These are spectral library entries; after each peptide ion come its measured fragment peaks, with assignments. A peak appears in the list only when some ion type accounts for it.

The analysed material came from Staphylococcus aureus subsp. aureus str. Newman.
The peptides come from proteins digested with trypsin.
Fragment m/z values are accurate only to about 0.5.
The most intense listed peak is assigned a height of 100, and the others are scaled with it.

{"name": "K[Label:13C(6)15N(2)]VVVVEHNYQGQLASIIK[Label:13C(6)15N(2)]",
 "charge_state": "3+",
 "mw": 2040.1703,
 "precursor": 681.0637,
 "mass_to_charge": [457.31, 468.36, 539.34, 593.94, 662.68, 755.03, 787.55, 804.56, 837.58, 838.64, 854.17, 903.71, 944.35, 953.25, 965.65, 1128.68],
 "rel_int": [8, 5, 9, 5, 21, 8, 6, 14, 20, 6, 26, 100, 11, 69, 9, 6],
 "annotation": ["b8²⁺", "y4", "y5", "b10-H2O²⁺", "b6", "y13²⁺", "b14²⁺", "y14²⁺", "y8", "y8 iso1", "y15²⁺", "y16²⁺", "b17²⁺ or y17-H2O²⁺", "y17²⁺", "y9", "y10"]}
How sure: high

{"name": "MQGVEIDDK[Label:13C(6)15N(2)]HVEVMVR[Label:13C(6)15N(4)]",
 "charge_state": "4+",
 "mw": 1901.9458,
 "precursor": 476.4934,
 "mass_to_charge": [260.08, 415.38, 453.64, 514.42, 548.72, 581.57, 585.65, 591.44, 623.26, 643.50, 680.06, 744.62],
 "rel_int": [6, 4, 27, 6, 100, 12, 56, 22, 10, 5, 8, 5],
 "annotation": ["b2", "y3", "y11³⁺", "y4", "y14³⁺", "b10²⁺", "y15-H2O³⁺", "y15³⁺", "y10²⁺", "y5", "y11²⁺", "y12²⁺"]}
How sure: high

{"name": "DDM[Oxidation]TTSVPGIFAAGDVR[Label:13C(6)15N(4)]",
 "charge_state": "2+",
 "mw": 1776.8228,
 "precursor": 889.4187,
 "mass_to_charge": [527.41, 562.34, 598.40, 649.21, 745.49, 748.41, 766.27, 915.69, 1012.63, 1013.67, 1015.59, 1033.55, 1034.50, 1111.77, 1112.84, 1198.79, 1199.74],
 "rel_int": [2, 3, 5, 2, 13, 15, 10, 2, 100, 37, 2, 5, 3, 8, 2, 9, 2],
 "annotation": ["y5", "b5-H2O", "y6", "b6-H2O", "y7", "b7-H2O", "b7", "y9", "y10", "y10 iso1", "b10-H2O", "b10", "b10 iso1", "y11", "y11 iso1", "y12", "y12 iso1"]}
How sure: high

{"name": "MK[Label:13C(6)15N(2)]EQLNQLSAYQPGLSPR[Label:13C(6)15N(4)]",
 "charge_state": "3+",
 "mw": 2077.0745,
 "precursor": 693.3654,
 "mass_to_charge": [369.16, 539.34, 576.40, 599.92, 636.43, 649.28, 657.77, 713.32, 721.12, 722.02, 764.47, 855.73, 880.63, 910.53, 927.54, 993.58, 998.62, 1080.71, 1085.66, 1151.68, 1442.82],
 "rel_int": [9, 6, 5, 10, 100, 13, 16, 17, 5, 27, 14, 7, 4, 4, 13, 5, 5, 4, 8, 7, 5],
 "annotation": ["y3", "y5", "b10²⁺", "y11²⁺", "y6", "b11-H2O²⁺ or b11-NH3²⁺", "b11²⁺", "b12-H2O²⁺ or b12-NH3²⁺", "y13²⁺", "b12²⁺", "y7", "b15²⁺", "b7", "y8-NH3", "y8", "b8", "y9", "b9", "y10", "b10", "b12"]}
How sure: high

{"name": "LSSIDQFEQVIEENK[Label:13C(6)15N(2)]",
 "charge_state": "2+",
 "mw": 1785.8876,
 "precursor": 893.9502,
 "mass_to_charge": [380.22, 509.27, 516.34, 527.27, 640.39, 739.45, 773.40, 793.93, 867.56, 996.54, 1048.46, 1125.58, 1129.52, 1143.66, 1147.68, 1242.72, 1260.64, 1271.81, 1371.78, 1386.75, 1389.80, 1499.88, 1632.98],
 "rel_int": [17, 32, 14, 77, 82, 45, 20, 17, 48, 76, 28, 14, 27, 92, 33, 20, 60, 50, 16, 100, 28, 14, 15],
 "annotation": ["y3-H2O", "y4-H2O", "b5", "y4", "y5", "y6", "b7-H2O", "y13²⁺", "y7", "y8", "b9", "y9-H2O", "b10-H2O", "y9", "b10", "b11-H2O", "b11", "y10", "b12-H2O", "y11", "b12", "y12", "b14"]}
How sure: high